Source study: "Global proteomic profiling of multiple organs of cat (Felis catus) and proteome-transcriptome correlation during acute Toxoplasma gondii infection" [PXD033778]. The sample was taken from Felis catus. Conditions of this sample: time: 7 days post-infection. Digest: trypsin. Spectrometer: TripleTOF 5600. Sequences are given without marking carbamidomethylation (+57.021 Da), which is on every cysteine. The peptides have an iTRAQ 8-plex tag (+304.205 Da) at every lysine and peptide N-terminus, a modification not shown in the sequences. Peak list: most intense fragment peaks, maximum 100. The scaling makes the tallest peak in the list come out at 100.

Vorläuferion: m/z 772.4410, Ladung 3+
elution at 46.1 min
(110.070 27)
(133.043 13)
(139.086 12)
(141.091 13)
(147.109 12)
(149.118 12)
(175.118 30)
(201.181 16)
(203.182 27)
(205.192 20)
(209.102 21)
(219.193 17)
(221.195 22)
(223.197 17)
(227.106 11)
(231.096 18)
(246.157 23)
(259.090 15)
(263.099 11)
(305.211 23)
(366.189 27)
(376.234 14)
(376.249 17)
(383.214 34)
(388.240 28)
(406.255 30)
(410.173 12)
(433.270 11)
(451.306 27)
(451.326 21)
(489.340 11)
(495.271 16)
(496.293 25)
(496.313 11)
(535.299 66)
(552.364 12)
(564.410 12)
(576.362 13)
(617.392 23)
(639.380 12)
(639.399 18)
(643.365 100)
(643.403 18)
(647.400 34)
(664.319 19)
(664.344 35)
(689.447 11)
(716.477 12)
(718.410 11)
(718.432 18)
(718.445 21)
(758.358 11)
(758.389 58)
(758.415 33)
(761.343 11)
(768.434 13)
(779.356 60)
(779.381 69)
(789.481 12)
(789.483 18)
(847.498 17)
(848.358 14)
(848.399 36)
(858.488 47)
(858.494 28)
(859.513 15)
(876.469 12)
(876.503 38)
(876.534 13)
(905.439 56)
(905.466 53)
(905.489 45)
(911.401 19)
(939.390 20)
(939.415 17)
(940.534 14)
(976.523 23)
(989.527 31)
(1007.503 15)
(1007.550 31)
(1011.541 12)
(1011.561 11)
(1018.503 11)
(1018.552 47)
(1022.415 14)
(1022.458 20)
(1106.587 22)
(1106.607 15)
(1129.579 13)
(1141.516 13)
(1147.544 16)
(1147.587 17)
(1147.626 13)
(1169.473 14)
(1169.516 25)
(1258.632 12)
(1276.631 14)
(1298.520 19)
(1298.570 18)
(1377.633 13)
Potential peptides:
1) AVTAAASMVVVATAESTK: fairly high, 90%
Monoisotopic mass: 2314.3028 Da
Precursor error: -0.7 ppm
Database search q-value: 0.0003
Protein's organism: Felis catus
Order not fixed by the main ion series: V2-T3, T13-A14
Annotated peaks: 305.211 -> tag ion, 376.249 -> b1, 451.326 -> y1, 552.364 -> y2, 576.362 -> b3, 639.399 -> y3, 647.400 -> b4, 718.445 -> b5, 768.434 -> y4, 789.481 -> b6, 858.494 -> b7-H2O, 876.503 -> b7, 940.534 -> y6, 989.527 -> b8-H2O, 1007.550 -> b8, 1011.561 -> y7, 1106.607 -> b9